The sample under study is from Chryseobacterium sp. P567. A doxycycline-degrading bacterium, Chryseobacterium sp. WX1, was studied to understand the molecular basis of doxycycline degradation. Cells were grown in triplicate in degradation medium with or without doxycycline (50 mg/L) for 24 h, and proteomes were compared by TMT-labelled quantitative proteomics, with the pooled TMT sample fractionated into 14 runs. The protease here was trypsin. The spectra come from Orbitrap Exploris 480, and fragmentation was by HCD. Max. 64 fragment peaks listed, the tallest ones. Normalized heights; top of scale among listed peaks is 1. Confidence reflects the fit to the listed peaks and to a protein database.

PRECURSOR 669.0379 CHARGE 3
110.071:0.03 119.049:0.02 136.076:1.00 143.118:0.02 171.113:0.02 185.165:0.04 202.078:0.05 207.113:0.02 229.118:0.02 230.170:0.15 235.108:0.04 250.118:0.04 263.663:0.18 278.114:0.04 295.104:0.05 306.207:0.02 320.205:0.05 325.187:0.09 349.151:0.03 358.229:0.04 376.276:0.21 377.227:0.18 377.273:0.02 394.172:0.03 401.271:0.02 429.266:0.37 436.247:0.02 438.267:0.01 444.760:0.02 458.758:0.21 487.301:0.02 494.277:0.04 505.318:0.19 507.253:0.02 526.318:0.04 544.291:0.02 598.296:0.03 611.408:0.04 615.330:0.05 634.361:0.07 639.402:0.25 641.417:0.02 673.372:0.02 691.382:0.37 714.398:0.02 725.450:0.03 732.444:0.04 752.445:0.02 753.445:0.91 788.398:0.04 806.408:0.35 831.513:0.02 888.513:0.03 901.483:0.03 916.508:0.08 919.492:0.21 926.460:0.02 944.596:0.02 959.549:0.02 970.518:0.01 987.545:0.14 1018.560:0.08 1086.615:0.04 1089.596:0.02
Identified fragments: 376.276: y1, 505.318: y2, 634.361: y3, 691.382: y4, 806.408: y5, 919.492: y6, 1018.560: y7, 1089.596: y8, 358.229: b2, 429.266: b3, 526.318: b4, 639.402: b5, 753.445: b6, 916.508: b7, 987.545: b8, 1086.615: b9, 673.372: y4-H2O, 788.398: y5-H2O, 901.483: y6-H2O, 970.518: b8-NH3, 401.271: a3, 611.408: a5, 725.450: a6, 888.513: a7, 959.549: a8, 143.118: internal AV-CO, 171.113: internal AV, 207.113: internal YA-CO, 229.118: internal IN[Deamidated], 235.108: internal YA, 250.118: internal NY-CO, 278.114: internal NY, 325.187: internal PIN, 349.151: internal NYA, 136.076: immonium Y, 230.170: whole tag
Sequences that fit:
1) [TMT6plex]-GAAPINYAVIN[Deamidated]GEEK[TMT6plex] - 0.99
Calculated mass: 2004.0934 Da | Explained intensity: 80% | Bonds covered: 13 of 14 | From protein: Methionyl-tRNA formyltransferase (fmt, A0AAD0YWN2) | Residues: 118-132 | Precursor neutral mass: 2004.092 Da | Residues whose order the peaks leave open: G1-A2